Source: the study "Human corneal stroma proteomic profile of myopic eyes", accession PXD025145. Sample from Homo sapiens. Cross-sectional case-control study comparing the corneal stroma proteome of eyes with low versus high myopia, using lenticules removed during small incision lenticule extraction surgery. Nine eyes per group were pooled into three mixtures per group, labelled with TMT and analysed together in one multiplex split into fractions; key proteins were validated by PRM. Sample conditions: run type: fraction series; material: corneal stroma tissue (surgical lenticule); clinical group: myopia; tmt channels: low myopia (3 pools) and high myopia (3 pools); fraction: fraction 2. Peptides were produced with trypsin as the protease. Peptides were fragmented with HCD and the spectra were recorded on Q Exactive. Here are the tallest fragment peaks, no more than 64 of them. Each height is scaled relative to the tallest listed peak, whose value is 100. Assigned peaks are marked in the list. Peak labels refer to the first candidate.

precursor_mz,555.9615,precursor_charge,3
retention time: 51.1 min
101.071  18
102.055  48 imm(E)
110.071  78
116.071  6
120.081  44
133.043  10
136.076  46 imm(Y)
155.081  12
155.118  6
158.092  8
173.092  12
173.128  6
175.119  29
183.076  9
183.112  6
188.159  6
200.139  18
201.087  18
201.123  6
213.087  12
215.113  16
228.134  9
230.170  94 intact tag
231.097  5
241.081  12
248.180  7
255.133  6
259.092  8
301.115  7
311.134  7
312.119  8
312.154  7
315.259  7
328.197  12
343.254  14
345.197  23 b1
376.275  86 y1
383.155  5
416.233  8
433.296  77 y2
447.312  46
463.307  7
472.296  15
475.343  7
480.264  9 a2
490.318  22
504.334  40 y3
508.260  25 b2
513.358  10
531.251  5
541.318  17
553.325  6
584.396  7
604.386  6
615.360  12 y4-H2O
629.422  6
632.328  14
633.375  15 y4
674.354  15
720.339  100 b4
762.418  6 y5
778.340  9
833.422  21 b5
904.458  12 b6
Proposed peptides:
1. (tmt)-DYPDLAEEAGK(tmt)	99%
Modifications: a TMT 6/10/11-plex tag on the N-terminus and a TMT 6/10/11-plex tag on K11; Chemical formula: C68[13C]8H118N14[15N]2O25; Calculated monoisotopic mass: 1664.8663 Da; Matched intensity: 49%; Backbone bonds with an ion: 9 of 10; Source protein: Sterol carrier protein 2 (SCP2, P22307); Position in protein: 34-44